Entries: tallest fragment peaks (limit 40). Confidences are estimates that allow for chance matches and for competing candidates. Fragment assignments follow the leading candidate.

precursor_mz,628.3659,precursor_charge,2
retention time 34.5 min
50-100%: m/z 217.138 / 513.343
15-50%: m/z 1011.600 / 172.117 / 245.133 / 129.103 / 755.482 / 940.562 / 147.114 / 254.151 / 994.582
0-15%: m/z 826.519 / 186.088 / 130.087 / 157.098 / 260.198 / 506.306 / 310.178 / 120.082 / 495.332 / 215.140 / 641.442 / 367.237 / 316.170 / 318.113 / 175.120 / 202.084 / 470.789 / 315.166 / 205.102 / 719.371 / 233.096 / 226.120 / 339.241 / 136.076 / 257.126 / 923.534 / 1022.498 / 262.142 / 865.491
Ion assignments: 129.103 y1-H2O+, 130.087 y1-NH3+, 147.114 y1+, 157.098 internal GV, 186.088 internal AN, 217.138 a2+, 245.133 b2+, 254.151 internal PGV, 257.126 internal ANA, 260.198 y2+, 316.170 b3+, 367.237 internal PGVL, 470.789 y9++, 506.306 y10++, 513.343 y5+, 641.442 y6+, 755.482 y7+, 826.519 y8+, 923.534 y9-NH3+, 940.562 y9+, 994.582 y10-NH3+, 1011.600 y10+
Candidate: MIANANKPGVLK
Probability correct: 99%
Lower-ranked matches: none close
Formula: C55H98N16O15S | Error: +4.3 ppm | Explained intensity: 73% | Backbone bonds with an ion: 8 of 11 | From protein: Calmegin (CLGN, O14967) | Protein positions: 449-460 | Measured neutral mass: 1254.717 Da | Order taken from the database: M1-I2, P8-V10

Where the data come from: This one is from Homo sapiens. Peptide fragmentation: HCD.